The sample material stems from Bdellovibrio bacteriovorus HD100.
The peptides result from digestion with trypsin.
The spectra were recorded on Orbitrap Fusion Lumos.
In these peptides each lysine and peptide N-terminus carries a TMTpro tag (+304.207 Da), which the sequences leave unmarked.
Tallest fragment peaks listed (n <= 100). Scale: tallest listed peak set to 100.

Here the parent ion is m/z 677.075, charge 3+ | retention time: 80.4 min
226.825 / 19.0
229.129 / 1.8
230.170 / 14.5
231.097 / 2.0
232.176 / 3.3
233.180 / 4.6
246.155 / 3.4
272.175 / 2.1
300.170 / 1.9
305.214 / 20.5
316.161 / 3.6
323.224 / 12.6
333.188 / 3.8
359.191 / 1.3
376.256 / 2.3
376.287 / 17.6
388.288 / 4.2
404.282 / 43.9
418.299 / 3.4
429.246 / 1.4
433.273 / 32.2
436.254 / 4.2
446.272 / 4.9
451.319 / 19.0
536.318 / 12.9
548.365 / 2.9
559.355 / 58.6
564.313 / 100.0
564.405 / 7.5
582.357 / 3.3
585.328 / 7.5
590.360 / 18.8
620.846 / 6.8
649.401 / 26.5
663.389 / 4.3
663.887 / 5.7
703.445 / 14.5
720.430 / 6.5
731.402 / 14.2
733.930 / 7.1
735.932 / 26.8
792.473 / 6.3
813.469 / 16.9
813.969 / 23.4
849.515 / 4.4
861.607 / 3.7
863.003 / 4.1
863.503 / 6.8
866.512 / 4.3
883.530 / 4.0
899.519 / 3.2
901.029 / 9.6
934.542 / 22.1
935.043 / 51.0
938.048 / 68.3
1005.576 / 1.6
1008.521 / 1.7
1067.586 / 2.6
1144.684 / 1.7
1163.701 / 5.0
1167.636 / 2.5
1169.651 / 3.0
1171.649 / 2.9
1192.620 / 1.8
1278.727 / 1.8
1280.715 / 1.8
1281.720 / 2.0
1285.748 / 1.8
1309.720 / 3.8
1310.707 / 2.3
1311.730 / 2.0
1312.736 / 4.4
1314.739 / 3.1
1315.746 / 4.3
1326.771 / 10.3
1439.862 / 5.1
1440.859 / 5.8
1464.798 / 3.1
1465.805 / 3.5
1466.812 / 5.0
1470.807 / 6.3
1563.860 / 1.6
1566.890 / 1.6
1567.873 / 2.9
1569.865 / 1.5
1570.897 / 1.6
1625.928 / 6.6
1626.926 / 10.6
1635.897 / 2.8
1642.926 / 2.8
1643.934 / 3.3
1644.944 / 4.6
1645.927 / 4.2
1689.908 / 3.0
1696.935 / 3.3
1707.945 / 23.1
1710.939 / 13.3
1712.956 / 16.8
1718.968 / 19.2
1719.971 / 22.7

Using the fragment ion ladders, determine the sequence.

With a charge of 3+, the precursor at m/z 677.075 amounts to 2028.203 Da as a neutral molecule.

Reading the y ions from the C-terminus, with water plus a proton (19.018) as the start:
y2 246.155: +227.137 = a gap that could be A + R, or L/I + N, or Q + V
y3 333.188: +87.033 = S
y4 446.272: +113.084 = L/I
y5 559.355: +113.083 = L/I
y7 731.402: +172.047 = a gap that could be D + G
y8 1163.701: +432.299 = K(+304.21)
y9 1326.771: +163.070 = Y
y10 1439.862: +113.091 = L/I
y11 1625.928: +186.066 = W
From the final y ion to the full peptide (MH+): 403.28 = V with the terminal +304.21

b ladder, starting at 1.007 for a proton, read from the N-terminus:
b1 404.282: +403.275 = V with the terminal +304.21
b2 590.360: +186.078 = W
b3 703.445: +113.085 = L/I
b4 866.512: +163.067 = Y

Sequence with mass gaps: VWLYK<gap 172.047>LLS<gap 227.137>. Leu and Ile weigh the same, so both are written L.

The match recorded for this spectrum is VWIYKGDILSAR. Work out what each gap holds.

- GD: calculated 172.048, observed 172.047
- AR: calculated 227.138, observed 227.137
Calculated mass 2028.202 Da; observed 2028.203 Da.

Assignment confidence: near certain, 99%
Explained peaks: y2-NH3+ 229.129, y2+ 246.155, whole tag 305.214, y3-NH3+ 316.161, y3+ 333.188, a1+ 376.287, b1+ 404.282, y4-NH3+ 429.246, y4+ 446.272, y5+ 559.355, y8++ 582.357, b2+ 590.360, y9++ 663.887, b3+ 703.445, y10++ 720.430, y7+ 731.402, b7++ 735.932, b8++ 792.473, y11++ 813.469, y11++ iso1 813.969, b4+ 866.512, b10-H2O++ 883.530, y8+ 1163.701, y9+ 1326.771, y10+ 1439.862, y10+ iso1 1440.859, y11+ 1625.928, y11+ iso1 1626.926